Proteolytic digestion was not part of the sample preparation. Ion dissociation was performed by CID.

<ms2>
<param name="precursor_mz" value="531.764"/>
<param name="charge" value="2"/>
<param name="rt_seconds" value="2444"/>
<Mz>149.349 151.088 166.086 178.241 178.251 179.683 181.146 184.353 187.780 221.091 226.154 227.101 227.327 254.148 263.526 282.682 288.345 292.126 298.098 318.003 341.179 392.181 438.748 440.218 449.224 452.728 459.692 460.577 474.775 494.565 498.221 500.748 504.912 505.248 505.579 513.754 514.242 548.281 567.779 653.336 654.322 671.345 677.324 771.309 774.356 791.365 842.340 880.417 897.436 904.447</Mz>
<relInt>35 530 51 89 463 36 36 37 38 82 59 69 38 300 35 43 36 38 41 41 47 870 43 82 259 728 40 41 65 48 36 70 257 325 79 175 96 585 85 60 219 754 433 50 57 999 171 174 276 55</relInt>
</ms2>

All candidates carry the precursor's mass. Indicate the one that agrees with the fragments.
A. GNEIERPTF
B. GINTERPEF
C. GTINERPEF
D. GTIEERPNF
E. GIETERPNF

C, i.e. GTINERPEF. Matches (b and y ions) = 3 for A, 7 for B, 10 for C, 6 for D and 3 for E.

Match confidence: 99%
Fragment matches: y1+ (166.086); int PE (227.101); b3-H2O+ (254.148); y3+ (392.181); b8-H2O++ (440.218); b8++ (449.224); y7++ (452.728); b5-NH3+ (498.221); y4+ (548.281); b6-H2O+ (653.336); b6-NH3+ (654.322); b6+ (671.345); y5+ (677.324); y6+ (791.365); b8-NH3+ (880.417); b8+ (897.436); y7+ (904.447)